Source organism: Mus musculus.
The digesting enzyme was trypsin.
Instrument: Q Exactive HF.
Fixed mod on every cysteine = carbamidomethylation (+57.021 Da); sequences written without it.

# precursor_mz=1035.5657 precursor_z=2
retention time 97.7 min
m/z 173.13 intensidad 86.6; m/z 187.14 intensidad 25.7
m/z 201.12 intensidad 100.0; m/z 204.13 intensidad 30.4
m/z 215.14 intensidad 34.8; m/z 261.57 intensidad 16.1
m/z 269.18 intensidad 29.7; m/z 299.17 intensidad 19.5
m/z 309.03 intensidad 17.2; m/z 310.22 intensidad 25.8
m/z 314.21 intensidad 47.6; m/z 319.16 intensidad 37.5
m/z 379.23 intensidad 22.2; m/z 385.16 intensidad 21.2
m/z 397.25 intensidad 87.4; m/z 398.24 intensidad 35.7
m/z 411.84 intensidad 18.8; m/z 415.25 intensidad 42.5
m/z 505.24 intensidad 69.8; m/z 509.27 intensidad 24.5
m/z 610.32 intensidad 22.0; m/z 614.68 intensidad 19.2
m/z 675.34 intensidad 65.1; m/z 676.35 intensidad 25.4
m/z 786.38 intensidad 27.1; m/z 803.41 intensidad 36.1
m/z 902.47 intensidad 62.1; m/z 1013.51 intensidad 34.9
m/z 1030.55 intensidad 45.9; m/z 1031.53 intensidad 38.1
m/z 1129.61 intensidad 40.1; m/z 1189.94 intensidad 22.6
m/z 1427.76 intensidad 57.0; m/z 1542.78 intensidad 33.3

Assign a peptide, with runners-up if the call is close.
1. SIITLDGGALVQVQK(ac)WDGK 99%

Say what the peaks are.
ion	m/z
a2	173.13
int. IT-CO	187.14
b2	201.12
y2	204.13
int. IT	215.14
b3	314.21
y3	319.16
b4-H2O	397.25
int. VQK(ac)	398.24
b4	415.25
y4	505.24
y5	675.34
y6-NH3	786.38
y6	803.41
y7	902.47
y8-NH3	1013.51
y8	1030.55
y9	1129.61
y13	1427.76
y14	1542.78

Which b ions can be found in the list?
b2, b3 and b4.

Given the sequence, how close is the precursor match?
Referenced to the computed m/z of 1035.5651, the error is +0.6 ppm.

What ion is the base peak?
Ion b2 is the peak at m/z 201.12: the first 2 residues (SI), charge 1+.

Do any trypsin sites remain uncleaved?
No missed sites.